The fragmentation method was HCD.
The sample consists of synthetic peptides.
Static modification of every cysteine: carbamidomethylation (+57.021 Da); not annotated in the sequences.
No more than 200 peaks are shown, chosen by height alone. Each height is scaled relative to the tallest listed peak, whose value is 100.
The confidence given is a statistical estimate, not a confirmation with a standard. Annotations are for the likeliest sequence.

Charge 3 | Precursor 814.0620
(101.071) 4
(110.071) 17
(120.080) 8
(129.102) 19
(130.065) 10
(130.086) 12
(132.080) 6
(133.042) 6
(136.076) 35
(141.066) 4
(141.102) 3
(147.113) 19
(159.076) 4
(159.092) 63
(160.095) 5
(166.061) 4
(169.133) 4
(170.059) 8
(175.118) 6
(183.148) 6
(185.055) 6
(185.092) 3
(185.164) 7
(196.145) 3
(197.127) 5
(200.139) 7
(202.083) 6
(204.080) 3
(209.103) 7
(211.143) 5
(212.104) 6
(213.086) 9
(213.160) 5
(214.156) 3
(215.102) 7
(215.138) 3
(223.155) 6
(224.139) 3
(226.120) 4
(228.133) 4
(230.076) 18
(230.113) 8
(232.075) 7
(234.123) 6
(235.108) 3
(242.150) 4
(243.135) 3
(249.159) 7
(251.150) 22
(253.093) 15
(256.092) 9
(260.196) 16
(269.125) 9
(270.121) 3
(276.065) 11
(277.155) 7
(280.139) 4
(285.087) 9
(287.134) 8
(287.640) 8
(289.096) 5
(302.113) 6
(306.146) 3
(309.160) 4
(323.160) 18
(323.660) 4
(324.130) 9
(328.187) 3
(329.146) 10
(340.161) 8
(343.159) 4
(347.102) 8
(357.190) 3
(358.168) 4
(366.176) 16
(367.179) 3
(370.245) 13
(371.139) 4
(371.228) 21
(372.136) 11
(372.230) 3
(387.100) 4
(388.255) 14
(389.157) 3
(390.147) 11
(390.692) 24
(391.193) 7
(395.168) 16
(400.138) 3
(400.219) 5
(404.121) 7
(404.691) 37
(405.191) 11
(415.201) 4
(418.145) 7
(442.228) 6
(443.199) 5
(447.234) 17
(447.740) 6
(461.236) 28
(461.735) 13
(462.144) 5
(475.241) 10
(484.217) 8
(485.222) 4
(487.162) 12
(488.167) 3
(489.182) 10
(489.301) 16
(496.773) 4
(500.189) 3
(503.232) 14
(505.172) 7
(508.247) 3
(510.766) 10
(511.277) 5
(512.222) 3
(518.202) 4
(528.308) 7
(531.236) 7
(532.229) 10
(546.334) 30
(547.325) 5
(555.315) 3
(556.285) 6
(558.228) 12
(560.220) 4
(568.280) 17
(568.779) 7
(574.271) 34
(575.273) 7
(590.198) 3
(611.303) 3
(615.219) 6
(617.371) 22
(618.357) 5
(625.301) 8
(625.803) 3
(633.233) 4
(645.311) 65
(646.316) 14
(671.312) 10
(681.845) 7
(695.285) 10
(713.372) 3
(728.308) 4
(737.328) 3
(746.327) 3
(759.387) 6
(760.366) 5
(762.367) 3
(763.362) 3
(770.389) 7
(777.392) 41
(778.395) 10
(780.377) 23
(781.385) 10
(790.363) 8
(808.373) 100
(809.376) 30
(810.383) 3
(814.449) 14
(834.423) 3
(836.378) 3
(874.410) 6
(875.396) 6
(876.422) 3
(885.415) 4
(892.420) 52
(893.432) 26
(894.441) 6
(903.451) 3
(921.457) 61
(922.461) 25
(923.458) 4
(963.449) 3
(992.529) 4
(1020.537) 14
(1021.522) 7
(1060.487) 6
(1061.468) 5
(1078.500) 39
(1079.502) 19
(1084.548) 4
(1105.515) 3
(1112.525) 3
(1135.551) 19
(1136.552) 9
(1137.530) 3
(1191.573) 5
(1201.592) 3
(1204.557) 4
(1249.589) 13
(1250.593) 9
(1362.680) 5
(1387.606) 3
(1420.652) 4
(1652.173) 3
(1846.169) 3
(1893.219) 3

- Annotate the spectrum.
  y(1) at 147.11; y(2) at 260.20; y(3) at 388.26; y(4) at 489.30; y(7) at 777.39; y(8) at 892.42; y(9) at 1078.50; y(10) at 1191.57; y(12) at 1420.65; y(13)++ at 760.37; b(2) at 251.15; b(3) at 366.18; b(4) at 503.23; b(5) at 574.27; b(5)++ at 287.64; b(6) at 645.31; b(6)++ at 323.16; b(7) at 808.37; b(7)++ at 404.69; b(8) at 921.46; b(8)++ at 461.24; b(9)++ at 510.77; b(10) at 1135.55; b(10)++ at 568.28; b(11) at 1249.59; b(11)++ at 625.30; b(12) at 1362.68; b(12)++ at 681.85; y(1)-H2O at 129.10; y(1)-NH3 at 130.09; y(3)-H2O at 370.25; y(3)-NH3 at 371.23; y(7)-H2O at 759.39; y(8)-H2O at 874.41; y(8)-NH3 at 875.40; y(9)-H2O at 1060.49; y(9)-NH3 at 1061.47; y(9)-NH3++ at 531.24; b(7)-H2O at 790.36; b(8)-H2O at 903.45; a(2) at 223.16; a(4) at 475.24; a(7) at 780.38; GT-H2O internal at 141.07; GT internal at 159.08; LV-CO internal at 185.16; NL-CO internal at 200.14; DN-CO internal at 202.08; CA-CO internal at 204.08; HA internal at 209.10; TQ-H2O internal at 212.10; LV internal at 213.16; QL-CO internal at 214.16; VD internal at 215.10; NL internal at 228.13; DN internal at 230.08; TQ internal at 230.11; CA internal at 232.08; AY internal at 235.11; QL internal at 242.15; YL-CO internal at 249.16; HD internal at 253.09; GTQ-H2O internal at 269.13; DC internal at 276.07; YL internal at 277.16; HAA internal at 280.14; GTQ internal at 287.13; CAG internal at 289.10; WD internal at 302.11; AAY internal at 306.15; DHA internal at 324.13; LVD internal at 328.19; VDN internal at 329.15; DNL internal at 343.16; DCA internal at 347.10; CAGT internal at 390.15; DHAA internal at 395.17; GTQL internal at 400.22; DCAG internal at 404.12; LVDN internal at 442.23; WDC internal at 462.14; imm. Q at 101.07; imm. H at 110.07; imm. C(cam) at 133.04; imm. Y at 136.08; imm. W at 159.09; imm. W M+1 at 160.10; b(6)++ M+1 at 323.66; b(3) M+1 at 367.18; y(3)-NH3 M+1 at 372.23; b(7)++ M+1 at 405.19; b(8)++ M+1 at 461.74; b(10)++ M+1 at 568.78; b(5) M+1 at 575.27; b(11)++ M+1 at 625.80; b(6) M+1 at 646.32; y(7) M+1 at 778.40; a(7) M+1 at 781.39; b(7) M+1 at 809.38; b(7) M+2 at 810.38; b(8) M+1 at 922.46; b(8) M+2 at 923.46; y(9) M+1 at 1079.50; b(10) M+1 at 1136.55; b(11) M+1 at 1250.59

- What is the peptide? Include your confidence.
  LHDHAAYLVDNLWDCAGTQLK (prob. 0.99)

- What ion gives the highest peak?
  The signal at m/z 808.373 is annotated b(7): the first 7 residues (LHDHAAY), charge 1+.